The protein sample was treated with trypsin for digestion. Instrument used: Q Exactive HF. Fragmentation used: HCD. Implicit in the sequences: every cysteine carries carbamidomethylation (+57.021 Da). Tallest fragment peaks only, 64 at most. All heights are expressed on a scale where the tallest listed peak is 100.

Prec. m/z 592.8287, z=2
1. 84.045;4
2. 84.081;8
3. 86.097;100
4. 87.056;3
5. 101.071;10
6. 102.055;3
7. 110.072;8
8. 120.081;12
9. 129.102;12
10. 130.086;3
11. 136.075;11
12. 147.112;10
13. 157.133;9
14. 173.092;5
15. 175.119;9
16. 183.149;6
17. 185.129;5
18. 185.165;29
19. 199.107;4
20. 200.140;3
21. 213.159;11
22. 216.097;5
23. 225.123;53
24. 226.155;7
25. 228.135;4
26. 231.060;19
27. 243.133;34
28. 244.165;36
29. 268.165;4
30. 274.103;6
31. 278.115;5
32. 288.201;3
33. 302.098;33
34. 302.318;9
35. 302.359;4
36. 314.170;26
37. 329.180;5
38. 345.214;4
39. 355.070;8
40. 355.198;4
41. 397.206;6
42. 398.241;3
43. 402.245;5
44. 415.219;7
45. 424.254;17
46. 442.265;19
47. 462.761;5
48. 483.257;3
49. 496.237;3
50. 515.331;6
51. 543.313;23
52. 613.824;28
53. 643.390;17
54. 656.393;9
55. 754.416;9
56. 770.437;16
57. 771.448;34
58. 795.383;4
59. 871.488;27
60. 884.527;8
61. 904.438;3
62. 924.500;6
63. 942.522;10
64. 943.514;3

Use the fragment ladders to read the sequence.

The neutral mass of the precursor (m/z 592.8287, 2+) is 1183.643 Da.

Reading from the C-terminal end, the y series starts at water plus a proton (19.018):
y1 147.112: +128.094 = K
y2 244.165: +97.053 = P
y3 345.214: +101.049 = T
y4 442.265: +97.051 = P
y5 543.313: +101.048 = T
y6 656.393: +113.080 = L/I
y7 770.437: +114.044 = N
y8 871.488: +101.051 = T
y9 942.522: +71.034 = A
What is left from the last y ion to MH+: 242.13 = possibly E + L/I, or K + N

b series (read from the N-terminus; start 1.007, a proton):
b2 243.133: +242.126 = possibly E + L/I, or K + N
b3 314.170: +71.037 = A
b4 415.219: +101.049 = T

These steps get as far as <gap 242.126>ATNLTPTPK, leaving the gaps open. Read L as L or I.

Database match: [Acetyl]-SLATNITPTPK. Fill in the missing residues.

[Acetyl]-SL accounts for the 242.126 gap (calc. 242.127).
Calculated mass 1183.645 Da; observed 1183.643 Da.

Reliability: 99%
Assignments:
84.081	imm. K-NH3
86.097	imm. L/I
87.056	imm. N
102.055	a1
129.102	y1-H2O
130.086	y1-NH3
147.112	y1
157.133	internal LA-CO
173.092	internal AT
185.129	internal LA
199.107	internal TP
200.140	internal NI-CO
216.097	internal TN
225.123	b2-H2O
226.155	y2-H2O
228.135	internal NI
243.133	b2
244.165	y2
314.170	b3
329.180	internal TNI
345.214	y3
397.206	b4-H2O
415.219	b4
424.254	y4-H2O
442.265	y4
462.761	y9-H2O²⁺
543.313	y5
656.393	y6
770.437	y7
871.488	y8
942.522	y9
Looks chimeric with: DDAIQQLNLR (2+), giving y1 175.119, b2 231.060, y2 288.201, b3 302.098, y3 402.245, y4 515.331, y5 643.390, y6 771.448, y7 884.527